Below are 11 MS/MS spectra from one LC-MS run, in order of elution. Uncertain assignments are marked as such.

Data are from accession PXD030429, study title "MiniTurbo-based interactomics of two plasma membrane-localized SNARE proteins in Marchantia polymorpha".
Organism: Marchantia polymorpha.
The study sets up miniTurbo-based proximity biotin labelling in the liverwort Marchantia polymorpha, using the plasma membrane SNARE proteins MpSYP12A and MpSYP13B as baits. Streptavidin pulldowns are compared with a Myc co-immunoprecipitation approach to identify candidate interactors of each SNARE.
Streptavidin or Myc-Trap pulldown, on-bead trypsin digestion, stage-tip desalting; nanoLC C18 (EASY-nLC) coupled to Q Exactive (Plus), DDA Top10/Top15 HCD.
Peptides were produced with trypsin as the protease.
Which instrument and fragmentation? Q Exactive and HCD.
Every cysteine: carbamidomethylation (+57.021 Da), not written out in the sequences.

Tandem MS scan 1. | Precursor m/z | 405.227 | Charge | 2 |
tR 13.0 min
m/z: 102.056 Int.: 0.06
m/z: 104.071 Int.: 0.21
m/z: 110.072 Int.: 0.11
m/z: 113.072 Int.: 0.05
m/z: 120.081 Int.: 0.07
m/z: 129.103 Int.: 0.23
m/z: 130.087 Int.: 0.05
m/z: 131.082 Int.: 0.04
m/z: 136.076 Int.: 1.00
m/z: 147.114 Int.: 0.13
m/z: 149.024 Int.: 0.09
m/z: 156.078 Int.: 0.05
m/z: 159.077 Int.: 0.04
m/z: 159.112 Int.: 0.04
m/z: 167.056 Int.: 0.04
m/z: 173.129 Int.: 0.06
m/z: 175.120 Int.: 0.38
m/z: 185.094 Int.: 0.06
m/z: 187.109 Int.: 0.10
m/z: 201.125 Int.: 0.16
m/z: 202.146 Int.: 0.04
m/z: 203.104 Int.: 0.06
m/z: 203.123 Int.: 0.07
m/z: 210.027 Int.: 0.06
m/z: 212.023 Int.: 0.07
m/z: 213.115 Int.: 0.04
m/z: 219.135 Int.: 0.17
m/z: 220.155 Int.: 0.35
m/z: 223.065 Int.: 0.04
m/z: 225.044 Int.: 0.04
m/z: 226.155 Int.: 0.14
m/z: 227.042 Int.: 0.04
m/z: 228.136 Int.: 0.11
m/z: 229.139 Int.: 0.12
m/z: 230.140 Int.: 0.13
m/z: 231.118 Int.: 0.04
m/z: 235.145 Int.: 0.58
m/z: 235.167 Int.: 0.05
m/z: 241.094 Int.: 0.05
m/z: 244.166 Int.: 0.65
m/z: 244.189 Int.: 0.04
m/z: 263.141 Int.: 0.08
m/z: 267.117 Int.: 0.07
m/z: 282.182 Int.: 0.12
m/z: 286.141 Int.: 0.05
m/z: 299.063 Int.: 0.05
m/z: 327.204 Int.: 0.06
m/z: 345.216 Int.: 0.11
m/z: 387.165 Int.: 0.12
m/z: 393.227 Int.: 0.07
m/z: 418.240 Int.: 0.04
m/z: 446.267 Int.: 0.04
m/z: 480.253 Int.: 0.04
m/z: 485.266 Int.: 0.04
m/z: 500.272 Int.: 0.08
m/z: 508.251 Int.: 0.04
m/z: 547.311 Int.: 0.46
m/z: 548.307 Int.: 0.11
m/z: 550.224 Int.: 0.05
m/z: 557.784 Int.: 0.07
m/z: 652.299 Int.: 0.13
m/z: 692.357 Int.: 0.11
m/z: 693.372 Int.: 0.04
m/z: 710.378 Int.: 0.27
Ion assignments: 147.114 (y1) | 244.166 (y2) | 345.216 (y3) | 446.267 (y4) | 547.311 (y5) | 710.378 (y6) | 263.141 (b2) | 129.103 (y1-H2O) | 130.087 (y1-NH3) | 226.155 (y2-H2O) | 327.204 (y3-H2O) | 692.357 (y6-H2O) | 235.145 (a2) | 185.094 (int(TT-H2O)) | 203.104 (int(TT)) | 136.076 (immonium Y)
First choice: VYTTTPK [90%]

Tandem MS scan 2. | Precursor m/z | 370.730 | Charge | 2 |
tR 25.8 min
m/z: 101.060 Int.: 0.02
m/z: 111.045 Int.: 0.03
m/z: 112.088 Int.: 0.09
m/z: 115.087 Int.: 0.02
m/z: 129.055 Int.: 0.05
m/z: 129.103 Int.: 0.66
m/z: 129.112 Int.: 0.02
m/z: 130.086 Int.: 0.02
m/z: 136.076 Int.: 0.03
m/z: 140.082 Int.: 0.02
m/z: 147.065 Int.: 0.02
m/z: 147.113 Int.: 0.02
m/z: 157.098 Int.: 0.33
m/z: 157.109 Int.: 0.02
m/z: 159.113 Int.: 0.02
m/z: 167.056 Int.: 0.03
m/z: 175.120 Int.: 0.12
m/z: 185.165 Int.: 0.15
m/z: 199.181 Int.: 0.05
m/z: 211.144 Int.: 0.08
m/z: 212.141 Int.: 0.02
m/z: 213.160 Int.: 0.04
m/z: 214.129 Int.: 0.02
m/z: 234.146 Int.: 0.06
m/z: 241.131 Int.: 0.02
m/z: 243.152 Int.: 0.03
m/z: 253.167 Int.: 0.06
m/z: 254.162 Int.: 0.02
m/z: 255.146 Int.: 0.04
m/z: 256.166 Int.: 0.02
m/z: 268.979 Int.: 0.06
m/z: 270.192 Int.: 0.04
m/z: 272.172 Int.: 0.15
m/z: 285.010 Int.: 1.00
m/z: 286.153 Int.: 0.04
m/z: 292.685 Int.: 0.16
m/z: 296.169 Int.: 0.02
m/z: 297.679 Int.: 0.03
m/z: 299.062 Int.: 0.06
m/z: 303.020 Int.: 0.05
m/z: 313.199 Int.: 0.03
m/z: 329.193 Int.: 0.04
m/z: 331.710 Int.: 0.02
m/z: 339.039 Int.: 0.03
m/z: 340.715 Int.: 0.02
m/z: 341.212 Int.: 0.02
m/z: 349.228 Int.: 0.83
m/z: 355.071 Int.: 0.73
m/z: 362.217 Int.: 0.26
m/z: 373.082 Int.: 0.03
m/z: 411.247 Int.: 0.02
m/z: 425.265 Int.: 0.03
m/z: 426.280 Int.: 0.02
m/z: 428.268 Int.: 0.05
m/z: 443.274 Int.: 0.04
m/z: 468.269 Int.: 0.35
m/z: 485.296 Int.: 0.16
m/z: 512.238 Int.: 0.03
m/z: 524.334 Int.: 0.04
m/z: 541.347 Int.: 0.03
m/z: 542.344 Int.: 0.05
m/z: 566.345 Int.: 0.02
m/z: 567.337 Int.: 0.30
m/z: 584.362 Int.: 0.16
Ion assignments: 175.120 (y1) | 272.172 (y2) | 329.193 (y3) | 428.268 (y4) | 214.129 (b2) | 313.199 (b3) | 566.345 (b6) | 157.109 (y1-H2O) | 254.162 (y2-H2O) | 255.146 (y2-NH3) | 296.169 (b3-NH3) | 362.217 (prec-NH3²⁺) | 112.088 (immonium R-NH3) | 129.112 (immonium R)
First choice: GRVVGPR [55%]; else another sequence or form [45%]

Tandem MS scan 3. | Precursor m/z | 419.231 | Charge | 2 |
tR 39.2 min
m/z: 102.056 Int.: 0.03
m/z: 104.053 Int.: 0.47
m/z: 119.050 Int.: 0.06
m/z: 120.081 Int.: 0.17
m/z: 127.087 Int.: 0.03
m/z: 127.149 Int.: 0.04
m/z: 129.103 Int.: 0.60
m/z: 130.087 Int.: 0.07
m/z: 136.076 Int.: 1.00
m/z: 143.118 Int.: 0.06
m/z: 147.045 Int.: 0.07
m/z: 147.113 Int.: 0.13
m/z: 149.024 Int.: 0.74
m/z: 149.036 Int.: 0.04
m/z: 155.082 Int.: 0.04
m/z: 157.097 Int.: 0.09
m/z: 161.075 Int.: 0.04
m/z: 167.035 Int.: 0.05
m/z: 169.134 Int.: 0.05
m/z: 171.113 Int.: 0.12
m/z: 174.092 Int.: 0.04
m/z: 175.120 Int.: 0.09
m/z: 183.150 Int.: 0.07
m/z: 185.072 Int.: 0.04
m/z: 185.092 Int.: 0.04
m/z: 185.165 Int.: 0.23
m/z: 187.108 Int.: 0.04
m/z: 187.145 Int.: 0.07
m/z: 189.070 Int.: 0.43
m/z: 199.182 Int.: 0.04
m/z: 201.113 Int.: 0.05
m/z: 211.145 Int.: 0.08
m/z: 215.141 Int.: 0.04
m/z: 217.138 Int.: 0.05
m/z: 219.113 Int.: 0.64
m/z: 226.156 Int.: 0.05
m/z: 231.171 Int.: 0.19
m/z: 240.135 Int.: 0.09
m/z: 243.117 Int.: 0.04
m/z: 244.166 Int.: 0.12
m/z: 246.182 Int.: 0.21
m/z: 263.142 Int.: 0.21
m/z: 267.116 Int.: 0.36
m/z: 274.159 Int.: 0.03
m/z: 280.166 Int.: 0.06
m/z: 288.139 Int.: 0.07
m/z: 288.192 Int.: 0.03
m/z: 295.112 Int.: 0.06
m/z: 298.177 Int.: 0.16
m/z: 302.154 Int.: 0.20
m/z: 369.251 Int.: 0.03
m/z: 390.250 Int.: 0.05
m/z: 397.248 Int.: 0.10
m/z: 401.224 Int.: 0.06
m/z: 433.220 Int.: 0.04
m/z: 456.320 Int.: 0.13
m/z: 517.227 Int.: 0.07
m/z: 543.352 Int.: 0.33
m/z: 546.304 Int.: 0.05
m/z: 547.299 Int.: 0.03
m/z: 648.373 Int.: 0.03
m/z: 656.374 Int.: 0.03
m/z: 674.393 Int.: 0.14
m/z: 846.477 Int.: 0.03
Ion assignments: 147.113 (y1) | 246.182 (y2) | 456.320 (y4) | 543.352 (y5) | 674.393 (y6) | 295.112 (b2) | 129.103 (y1-H2O) | 130.087 (y1-NH3) | 267.116 (a2) | 280.166 (int(SPI-H2O)) | 298.177 (int(SPI)) | 397.248 (int(SPIV)) | 104.053 (immonium M) | 136.076 (immonium Y)
First choice: YMSPIVK [85%]; else another sequence or form [15%]

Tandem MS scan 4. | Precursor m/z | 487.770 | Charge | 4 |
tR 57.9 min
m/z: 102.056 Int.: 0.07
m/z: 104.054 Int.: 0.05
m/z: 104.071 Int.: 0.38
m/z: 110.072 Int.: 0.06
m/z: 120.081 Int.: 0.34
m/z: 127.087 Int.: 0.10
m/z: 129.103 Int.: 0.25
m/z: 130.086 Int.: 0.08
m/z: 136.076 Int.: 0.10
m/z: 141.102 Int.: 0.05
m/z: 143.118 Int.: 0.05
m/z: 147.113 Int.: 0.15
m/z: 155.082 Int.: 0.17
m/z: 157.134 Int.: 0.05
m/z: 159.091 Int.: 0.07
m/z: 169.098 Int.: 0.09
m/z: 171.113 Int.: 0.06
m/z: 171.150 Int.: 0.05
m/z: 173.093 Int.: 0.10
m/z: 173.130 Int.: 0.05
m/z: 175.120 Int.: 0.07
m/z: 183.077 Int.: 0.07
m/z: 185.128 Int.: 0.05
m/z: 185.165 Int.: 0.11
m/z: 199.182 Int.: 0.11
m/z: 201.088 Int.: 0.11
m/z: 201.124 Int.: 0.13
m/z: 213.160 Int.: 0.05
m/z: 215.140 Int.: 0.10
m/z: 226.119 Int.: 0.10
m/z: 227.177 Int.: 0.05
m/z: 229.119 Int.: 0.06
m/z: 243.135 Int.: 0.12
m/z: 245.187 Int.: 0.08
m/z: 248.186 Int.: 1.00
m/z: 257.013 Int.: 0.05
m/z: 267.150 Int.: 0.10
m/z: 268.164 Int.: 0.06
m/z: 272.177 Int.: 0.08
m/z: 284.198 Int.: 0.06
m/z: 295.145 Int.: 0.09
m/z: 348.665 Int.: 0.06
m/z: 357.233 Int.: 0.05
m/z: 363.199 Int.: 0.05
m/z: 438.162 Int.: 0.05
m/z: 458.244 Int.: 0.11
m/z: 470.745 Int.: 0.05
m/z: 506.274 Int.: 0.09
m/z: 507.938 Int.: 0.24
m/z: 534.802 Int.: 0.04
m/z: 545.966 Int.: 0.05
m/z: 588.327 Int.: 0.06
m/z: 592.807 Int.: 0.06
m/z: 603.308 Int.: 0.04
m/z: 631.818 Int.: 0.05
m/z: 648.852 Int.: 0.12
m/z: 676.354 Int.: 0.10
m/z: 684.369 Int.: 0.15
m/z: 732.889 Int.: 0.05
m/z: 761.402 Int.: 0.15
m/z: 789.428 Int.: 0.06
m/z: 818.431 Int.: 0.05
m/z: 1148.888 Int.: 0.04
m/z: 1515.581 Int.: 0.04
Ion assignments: 147.113 (y1) | 588.327 (y6) | 363.199 (y7²⁺) | 470.745 (y10²⁺) | 534.802 (y11²⁺) | 648.852 (y13²⁺) | 684.369 (y14²⁺) | 732.889 (y15²⁺) | 761.402 (y16²⁺) | 507.938 (y16³⁺) | 201.088 (b2) | 129.103 (y1-H2O) | 130.086 (y1-NH3) | 183.077 (b2-H2O) | 102.056 (a1) | 173.093 (a2) | 226.119 (int(GPA)) | 268.164 (int(LGP)) | 284.198 (int(ILG)) | 110.072 (immonium H)
First choice: EAILGPALDKGASHEAAGLK [99%]

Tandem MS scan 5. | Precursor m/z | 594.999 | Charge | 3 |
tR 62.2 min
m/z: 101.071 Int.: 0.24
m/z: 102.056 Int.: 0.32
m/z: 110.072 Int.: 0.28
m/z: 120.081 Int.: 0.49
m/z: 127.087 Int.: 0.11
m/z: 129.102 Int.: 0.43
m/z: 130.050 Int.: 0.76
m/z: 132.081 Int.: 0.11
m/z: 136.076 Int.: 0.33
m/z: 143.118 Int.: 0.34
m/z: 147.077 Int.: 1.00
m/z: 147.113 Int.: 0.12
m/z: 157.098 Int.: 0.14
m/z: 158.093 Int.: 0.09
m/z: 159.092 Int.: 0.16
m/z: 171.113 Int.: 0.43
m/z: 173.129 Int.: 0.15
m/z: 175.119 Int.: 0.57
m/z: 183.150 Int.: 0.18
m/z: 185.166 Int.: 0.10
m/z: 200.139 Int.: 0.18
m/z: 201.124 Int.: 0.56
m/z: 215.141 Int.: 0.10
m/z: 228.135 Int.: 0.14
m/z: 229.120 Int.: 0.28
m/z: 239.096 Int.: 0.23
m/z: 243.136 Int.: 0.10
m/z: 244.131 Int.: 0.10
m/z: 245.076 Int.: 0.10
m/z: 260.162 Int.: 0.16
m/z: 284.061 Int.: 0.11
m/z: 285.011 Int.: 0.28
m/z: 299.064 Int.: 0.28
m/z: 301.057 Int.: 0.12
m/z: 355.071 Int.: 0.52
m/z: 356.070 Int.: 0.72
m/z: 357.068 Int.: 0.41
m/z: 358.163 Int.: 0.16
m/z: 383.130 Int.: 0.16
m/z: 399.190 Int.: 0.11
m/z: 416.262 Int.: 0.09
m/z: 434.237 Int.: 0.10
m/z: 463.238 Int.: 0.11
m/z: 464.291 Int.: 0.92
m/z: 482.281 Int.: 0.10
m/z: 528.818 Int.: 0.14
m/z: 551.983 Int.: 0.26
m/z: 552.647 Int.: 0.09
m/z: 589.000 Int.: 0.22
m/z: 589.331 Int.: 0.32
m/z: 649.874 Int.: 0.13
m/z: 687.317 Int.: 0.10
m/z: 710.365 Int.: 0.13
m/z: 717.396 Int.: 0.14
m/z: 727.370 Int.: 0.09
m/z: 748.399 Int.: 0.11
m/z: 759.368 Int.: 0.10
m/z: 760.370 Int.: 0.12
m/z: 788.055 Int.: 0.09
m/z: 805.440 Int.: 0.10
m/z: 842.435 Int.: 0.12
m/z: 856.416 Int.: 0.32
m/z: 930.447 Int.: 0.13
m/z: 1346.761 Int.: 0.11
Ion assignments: 175.119 (y1) | 416.262 (y3) | 464.291 (y7²⁺) | 528.818 (y8²⁺) | 649.874 (y10²⁺) | 551.983 (y13³⁺) | 727.370 (b6) | 856.416 (b7) | 748.399 (b12²⁺) | 158.093 (y1-NH3) | 102.056 (a1) | 589.000 (prec-H2O³⁺) | 589.331 (prec-NH3³⁺) | 101.071 (immonium Q)
First choice: EQARLEELRLEQIR [90%]

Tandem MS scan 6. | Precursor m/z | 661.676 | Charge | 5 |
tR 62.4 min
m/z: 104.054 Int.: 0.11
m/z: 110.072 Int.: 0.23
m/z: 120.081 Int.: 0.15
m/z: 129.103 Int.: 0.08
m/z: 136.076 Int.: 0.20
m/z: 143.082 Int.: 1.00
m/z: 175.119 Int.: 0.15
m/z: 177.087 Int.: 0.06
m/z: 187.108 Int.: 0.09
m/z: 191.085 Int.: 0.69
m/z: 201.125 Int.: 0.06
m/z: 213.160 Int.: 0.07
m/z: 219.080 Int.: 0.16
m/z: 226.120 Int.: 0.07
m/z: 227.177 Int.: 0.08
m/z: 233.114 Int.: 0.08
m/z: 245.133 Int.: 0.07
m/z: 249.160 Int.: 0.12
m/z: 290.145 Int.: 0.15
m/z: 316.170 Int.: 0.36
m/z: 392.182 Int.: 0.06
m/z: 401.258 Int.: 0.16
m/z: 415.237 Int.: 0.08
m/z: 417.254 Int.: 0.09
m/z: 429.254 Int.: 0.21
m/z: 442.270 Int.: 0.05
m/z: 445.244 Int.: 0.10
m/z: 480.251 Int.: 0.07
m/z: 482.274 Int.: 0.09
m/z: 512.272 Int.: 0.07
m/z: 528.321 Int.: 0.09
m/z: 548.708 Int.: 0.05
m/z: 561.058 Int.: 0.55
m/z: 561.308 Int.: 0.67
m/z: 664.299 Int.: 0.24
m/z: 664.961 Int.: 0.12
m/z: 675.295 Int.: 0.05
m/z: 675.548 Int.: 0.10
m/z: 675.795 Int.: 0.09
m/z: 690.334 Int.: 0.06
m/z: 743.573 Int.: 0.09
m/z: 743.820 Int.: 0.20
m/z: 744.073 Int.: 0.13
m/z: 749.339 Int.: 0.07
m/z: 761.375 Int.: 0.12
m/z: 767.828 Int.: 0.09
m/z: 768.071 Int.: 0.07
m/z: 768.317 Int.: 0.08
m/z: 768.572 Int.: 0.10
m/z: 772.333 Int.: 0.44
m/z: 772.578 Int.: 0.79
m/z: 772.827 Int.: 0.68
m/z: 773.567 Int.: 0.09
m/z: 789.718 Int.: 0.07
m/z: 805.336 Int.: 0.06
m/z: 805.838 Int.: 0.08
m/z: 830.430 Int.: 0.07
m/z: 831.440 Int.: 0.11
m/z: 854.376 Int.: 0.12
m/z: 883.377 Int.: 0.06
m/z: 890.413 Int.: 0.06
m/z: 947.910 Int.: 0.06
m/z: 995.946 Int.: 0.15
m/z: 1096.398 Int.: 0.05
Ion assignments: 175.119 (y1) | 290.145 (y2) | 480.251 (y8²⁺) | 883.377 (y15²⁺) | 995.946 (y17²⁺) | 664.299 (y17³⁺) | 854.376 (y23³⁺) | 219.080 (b2) | 191.085 (a2) | 104.054 (immonium M) | 110.072 (immonium H) | 120.081 (immonium F)
First choice: SMDGSEHGDGGFHPQEDSSMQEVRDVAEDR [60%]; else another sequence or form [40%]

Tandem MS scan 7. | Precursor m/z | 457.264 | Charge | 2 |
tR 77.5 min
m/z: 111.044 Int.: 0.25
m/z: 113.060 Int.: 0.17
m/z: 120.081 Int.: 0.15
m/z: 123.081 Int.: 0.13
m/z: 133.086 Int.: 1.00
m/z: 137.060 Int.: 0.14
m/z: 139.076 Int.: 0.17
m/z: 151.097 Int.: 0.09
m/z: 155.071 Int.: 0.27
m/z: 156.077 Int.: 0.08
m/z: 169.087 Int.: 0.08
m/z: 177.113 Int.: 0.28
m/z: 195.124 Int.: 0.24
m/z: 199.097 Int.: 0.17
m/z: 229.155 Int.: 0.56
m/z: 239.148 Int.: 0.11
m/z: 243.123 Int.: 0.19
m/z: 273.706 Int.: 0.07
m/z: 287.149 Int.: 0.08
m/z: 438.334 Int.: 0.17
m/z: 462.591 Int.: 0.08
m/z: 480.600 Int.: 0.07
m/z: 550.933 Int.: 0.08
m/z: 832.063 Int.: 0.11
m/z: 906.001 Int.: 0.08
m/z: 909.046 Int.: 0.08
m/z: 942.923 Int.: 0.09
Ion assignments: 229.155 (y2)
First choice: RTRSSPIP [45%]; else another sequence or form [55%]

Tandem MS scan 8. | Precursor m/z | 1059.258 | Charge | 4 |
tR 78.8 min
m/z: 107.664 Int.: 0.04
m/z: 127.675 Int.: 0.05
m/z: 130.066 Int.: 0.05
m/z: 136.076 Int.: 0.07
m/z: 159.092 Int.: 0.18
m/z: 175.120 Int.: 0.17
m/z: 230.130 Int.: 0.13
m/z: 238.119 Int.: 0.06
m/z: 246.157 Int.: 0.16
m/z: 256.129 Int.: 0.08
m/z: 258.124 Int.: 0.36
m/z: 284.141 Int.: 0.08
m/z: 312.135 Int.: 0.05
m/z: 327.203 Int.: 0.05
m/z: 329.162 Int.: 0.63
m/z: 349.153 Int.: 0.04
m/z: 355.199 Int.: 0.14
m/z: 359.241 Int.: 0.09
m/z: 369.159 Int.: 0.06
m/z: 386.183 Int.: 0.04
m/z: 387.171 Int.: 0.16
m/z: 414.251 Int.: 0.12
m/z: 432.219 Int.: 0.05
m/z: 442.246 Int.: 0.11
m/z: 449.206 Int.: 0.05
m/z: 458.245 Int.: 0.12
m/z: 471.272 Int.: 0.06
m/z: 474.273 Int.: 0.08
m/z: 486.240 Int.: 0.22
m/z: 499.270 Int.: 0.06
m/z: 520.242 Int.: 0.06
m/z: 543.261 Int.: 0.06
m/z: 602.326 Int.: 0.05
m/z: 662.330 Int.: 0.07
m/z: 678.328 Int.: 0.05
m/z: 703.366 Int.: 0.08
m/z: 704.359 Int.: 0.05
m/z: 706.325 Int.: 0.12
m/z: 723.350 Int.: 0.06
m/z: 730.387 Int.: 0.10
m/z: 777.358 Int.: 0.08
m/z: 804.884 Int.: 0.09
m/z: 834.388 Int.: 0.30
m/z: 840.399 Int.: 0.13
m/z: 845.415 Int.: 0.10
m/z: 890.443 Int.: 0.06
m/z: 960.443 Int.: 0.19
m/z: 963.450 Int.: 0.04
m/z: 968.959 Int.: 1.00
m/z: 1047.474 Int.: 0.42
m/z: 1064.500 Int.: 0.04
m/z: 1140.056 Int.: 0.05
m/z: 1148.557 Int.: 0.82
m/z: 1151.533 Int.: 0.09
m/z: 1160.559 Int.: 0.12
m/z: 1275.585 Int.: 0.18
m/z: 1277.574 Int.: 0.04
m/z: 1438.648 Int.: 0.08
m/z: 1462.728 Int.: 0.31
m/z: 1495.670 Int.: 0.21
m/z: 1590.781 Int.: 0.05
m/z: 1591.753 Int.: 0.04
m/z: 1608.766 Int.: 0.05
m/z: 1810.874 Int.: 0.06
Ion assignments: no ion series assigned
First choice: unidentified

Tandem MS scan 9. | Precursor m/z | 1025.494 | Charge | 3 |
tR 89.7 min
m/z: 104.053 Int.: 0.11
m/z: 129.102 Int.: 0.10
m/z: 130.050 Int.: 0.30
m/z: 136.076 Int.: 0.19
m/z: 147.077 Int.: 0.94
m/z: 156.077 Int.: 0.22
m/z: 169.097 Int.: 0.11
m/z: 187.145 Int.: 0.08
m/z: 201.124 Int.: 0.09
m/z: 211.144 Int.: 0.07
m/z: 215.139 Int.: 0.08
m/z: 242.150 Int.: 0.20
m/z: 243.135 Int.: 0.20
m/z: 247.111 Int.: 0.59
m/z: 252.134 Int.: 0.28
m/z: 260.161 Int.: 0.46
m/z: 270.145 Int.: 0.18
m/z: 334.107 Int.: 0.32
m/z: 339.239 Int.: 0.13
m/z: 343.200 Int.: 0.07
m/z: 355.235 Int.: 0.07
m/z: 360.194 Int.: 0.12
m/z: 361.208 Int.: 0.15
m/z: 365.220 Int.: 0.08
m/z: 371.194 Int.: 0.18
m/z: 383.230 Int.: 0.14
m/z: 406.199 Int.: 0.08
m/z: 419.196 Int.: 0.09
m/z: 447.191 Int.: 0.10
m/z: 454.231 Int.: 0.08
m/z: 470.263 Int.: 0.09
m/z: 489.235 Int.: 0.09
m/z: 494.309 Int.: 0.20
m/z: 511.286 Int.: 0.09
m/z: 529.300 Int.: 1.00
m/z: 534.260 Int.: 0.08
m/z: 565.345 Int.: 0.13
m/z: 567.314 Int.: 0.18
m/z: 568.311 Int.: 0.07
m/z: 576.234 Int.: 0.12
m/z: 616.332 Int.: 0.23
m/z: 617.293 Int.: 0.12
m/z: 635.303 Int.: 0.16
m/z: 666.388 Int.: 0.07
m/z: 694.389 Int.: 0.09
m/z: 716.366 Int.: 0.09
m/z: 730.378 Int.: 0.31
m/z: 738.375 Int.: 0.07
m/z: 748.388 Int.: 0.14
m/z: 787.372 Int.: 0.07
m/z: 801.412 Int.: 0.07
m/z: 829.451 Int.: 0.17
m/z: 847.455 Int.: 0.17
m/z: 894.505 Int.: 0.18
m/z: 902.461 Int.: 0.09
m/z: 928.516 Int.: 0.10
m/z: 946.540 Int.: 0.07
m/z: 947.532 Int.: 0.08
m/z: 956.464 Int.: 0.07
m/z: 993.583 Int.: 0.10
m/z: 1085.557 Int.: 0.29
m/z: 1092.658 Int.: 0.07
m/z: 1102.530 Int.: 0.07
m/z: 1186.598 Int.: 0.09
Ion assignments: no ion series assigned
First choice: no reliable match

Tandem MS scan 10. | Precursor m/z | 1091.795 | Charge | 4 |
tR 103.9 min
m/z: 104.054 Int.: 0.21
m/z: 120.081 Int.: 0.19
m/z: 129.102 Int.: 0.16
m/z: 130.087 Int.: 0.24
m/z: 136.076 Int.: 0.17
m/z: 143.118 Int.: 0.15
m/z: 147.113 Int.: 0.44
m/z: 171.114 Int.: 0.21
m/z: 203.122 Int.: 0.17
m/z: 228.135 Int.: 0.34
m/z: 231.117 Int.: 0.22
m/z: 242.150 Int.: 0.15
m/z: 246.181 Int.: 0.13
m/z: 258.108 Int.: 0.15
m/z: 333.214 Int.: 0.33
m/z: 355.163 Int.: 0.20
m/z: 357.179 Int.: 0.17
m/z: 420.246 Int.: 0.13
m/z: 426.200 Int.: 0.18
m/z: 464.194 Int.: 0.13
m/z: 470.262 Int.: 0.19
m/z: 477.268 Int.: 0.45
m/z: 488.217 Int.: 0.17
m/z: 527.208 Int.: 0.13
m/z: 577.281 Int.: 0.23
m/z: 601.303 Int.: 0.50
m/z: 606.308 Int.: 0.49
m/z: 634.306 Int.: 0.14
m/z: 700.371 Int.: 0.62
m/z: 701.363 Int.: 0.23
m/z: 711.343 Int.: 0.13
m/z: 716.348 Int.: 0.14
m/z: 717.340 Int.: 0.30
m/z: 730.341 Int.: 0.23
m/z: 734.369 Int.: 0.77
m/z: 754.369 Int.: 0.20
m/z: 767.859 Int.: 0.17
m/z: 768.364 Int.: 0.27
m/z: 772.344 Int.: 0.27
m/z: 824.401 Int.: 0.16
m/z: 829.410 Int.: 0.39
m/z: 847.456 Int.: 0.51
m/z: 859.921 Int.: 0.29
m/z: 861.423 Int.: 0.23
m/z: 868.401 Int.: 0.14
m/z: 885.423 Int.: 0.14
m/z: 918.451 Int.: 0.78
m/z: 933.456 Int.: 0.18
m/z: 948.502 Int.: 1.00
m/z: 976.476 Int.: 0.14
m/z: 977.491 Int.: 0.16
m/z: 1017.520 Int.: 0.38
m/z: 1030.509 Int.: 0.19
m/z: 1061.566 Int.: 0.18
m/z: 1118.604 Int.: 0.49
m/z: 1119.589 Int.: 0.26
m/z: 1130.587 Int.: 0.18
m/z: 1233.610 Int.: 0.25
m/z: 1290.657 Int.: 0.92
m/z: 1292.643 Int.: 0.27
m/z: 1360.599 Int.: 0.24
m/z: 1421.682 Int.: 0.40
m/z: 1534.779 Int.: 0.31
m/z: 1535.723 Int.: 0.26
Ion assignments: no ion series assigned
First choice: unknown

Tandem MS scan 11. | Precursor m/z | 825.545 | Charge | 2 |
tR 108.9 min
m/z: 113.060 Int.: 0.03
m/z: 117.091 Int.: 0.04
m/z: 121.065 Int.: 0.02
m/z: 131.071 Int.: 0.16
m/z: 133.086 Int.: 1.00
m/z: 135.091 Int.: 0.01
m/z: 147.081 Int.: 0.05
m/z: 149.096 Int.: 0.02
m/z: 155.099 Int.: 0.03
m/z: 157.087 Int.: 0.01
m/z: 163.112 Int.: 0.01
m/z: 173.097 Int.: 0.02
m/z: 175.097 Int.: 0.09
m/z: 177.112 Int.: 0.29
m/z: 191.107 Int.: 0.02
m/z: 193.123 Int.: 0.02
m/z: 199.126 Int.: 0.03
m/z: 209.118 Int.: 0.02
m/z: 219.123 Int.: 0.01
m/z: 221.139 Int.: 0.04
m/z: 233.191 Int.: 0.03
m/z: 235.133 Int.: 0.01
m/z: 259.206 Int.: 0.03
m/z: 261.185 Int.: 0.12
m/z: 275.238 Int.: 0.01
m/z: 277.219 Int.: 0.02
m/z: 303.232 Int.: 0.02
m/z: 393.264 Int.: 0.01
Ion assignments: no ion series assigned
First choice: unknown